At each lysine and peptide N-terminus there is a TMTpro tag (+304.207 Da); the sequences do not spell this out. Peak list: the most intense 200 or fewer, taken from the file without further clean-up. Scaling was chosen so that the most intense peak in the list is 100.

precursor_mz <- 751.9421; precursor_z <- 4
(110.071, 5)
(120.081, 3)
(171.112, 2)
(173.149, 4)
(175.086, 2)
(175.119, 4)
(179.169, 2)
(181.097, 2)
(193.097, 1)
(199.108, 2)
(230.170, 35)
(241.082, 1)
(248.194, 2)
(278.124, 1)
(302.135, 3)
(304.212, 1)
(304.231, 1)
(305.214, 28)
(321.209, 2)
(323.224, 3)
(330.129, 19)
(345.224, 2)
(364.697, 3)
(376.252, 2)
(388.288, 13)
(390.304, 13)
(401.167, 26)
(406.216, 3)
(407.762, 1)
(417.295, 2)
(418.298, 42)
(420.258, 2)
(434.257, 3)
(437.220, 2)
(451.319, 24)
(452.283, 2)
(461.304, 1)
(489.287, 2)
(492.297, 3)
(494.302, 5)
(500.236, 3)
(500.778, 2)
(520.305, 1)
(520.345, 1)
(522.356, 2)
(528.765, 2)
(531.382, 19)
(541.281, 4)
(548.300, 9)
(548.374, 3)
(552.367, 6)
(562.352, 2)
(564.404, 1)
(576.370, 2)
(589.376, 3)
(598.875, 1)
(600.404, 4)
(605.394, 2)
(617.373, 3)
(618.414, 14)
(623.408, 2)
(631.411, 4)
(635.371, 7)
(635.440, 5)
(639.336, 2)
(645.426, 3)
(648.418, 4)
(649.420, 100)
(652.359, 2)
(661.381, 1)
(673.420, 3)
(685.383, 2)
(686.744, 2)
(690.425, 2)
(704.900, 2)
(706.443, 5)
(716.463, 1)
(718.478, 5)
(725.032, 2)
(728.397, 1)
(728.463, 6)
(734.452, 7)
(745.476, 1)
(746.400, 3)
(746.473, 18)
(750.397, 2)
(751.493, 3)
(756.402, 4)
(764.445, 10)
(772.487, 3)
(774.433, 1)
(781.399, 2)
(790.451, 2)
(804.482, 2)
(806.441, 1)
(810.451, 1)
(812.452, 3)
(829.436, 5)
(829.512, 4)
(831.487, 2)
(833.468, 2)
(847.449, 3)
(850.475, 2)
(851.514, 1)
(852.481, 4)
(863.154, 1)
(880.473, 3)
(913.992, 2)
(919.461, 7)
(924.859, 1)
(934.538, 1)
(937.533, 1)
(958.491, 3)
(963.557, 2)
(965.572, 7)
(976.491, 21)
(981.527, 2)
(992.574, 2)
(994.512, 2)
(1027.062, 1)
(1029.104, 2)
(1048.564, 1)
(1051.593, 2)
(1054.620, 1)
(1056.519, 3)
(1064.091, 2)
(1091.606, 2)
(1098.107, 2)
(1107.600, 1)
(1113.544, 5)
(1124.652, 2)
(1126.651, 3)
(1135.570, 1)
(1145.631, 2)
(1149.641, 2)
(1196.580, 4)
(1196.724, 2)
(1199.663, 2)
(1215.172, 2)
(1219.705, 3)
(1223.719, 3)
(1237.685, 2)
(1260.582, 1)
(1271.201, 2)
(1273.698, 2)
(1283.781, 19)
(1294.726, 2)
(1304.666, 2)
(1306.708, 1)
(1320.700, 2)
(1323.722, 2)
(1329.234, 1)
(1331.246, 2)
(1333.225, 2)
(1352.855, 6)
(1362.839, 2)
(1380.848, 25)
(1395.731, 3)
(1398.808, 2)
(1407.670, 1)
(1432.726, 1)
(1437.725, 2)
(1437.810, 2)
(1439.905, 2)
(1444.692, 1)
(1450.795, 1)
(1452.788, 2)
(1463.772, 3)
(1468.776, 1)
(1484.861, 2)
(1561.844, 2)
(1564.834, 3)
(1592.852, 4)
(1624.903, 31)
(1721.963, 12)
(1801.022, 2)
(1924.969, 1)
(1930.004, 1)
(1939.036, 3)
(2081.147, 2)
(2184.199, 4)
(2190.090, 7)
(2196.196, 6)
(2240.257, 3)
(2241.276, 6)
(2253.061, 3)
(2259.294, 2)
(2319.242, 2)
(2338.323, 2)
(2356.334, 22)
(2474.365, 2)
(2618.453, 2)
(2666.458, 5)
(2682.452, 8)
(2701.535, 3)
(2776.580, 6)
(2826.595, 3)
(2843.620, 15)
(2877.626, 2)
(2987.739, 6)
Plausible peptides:
- ILSQW[Oxidation]KPEDSKDPTK | high, 90%
PTMs: oxidation on W5
Molecular formula: C111[13C]28H226N24[15N]8O39
Calculated monoisotopic mass: 3003.7387 Da
Error: +0.2 ppm
Matched intensity: 48%
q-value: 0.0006
Measured neutral mass: 3003.739 Da
Peak annotations: {"451.319": "y1", "552.367": "y2", "649.420": "y3", "764.445": "y4", "598.875": "y5^2", "1283.781": "y6", "1398.808": "y7", "1624.903": "y9", "1029.104": "y10^2", "2259.294": "y11", "2474.365": "y13", "1237.685": "y13^2", "863.154": "y14^3", "418.298": "b1", "531.382": "b2", "618.414": "b3", "746.473": "b4", "1380.848": "b6", "1721.963": "b9", "2356.334": "b12", "631.411": "y3-H2O", "600.404": "b3-H2O", "728.463": "b4-H2O", "1362.839": "b6-H2O", "852.481": "b9-H2O^2", "2338.323": "b12-H2O", "390.304": "a1", "718.478": "a4", "1352.855": "a6", "171.112": "int PT-CO", "181.097": "int PT-H2O", "199.108": "int PT", "520.345": "int SK", "635.371": "int DSK", "750.397": "int DSKD", "774.433": "int KPED", "850.475": "int SQW[Oxidation]K", "976.491": "int PEDSKD", "305.214": "tag ion"}

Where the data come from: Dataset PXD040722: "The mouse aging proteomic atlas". Sampled organism(s): Mus musculus. Experimental condition: strain: C57BL/6J; genotype: wild type; mixed in run: ages 6, 15, 24 and 30 months. Digestion: trypsin. The spectra were recorded on Orbitrap Fusion Lumos.